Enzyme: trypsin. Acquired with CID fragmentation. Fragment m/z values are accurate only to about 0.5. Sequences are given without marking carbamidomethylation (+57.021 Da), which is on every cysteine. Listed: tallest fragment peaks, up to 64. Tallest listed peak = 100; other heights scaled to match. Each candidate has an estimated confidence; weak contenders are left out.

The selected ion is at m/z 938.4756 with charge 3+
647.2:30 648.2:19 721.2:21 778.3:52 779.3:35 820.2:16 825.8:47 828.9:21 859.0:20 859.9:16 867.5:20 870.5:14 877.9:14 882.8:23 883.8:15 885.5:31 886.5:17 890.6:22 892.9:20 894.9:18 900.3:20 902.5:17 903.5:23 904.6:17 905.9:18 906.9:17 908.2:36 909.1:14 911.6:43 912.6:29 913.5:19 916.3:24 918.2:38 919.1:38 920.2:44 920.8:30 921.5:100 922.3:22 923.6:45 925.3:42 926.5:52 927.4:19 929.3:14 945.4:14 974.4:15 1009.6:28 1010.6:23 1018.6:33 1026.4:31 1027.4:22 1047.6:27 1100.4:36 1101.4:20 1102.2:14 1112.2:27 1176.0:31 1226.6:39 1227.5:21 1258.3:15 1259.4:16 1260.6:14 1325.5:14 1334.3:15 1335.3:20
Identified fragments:
y6: 721.2
y7: 778.3
y8: 925.3
y9: 1026.4
b16^2: 828.9
b19^2: 1018.6
b22^2: 1176.0
y23^2 or y11: 1258.3
b25^2 or y25-H2O^2: 1334.3
y9 M+1: 1027.4
Match: KLGDSDLLISEITLGTMTFGEQTSEK (90%)
PTMs: none | Chemical formula: C121H201N29O45S | Error: -0.1 ppm | Share of listed intensity explained: 17% | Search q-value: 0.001 | Neutral mass: 2812.405 Da | Order not fixed by the main ion series: K1-T16, E21-Q22, T23-K26